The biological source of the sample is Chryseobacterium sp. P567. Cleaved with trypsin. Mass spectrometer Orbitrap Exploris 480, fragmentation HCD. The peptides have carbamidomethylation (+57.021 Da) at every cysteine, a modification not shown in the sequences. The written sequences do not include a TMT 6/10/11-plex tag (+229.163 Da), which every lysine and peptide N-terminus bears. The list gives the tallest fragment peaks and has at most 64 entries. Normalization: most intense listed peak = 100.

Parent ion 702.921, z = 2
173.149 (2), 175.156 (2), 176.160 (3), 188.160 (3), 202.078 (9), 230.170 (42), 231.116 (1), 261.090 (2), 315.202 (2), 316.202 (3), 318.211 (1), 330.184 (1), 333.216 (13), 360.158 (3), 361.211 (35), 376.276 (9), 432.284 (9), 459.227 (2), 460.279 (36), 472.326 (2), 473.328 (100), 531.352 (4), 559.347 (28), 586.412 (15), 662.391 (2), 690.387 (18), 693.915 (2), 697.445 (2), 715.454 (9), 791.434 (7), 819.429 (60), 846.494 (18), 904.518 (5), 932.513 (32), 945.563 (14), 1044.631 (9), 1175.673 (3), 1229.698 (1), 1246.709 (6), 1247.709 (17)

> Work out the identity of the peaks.
376.276 y1+ +K | 473.328 y2+ +P | 586.412 y3+ +I | 715.454 y4+ +E | 846.494 y5+ +M | 945.563 y6+ +V | 1044.631 y7+ +V | 361.211 b1+ +M | 460.279 b2+ +V | 559.347 b3+ +V | 690.387 b4+ +M | 819.429 b5+ +E | 932.513 b6+ +I | 697.445 y4-H2O+ | 333.216 a1+ | 432.284 a2+ | 531.352 a3+ | 662.391 a4+ | 791.434 a5+ | 904.518 a6+ | 693.915 parent-H2O++ | 231.116 internal-VM | 261.090 internal-ME | 330.184 internal-VVM | 360.158 internal-VME | 459.227 internal-VVME | 230.170 tag ion

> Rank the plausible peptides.
MVVMEIPK [99%]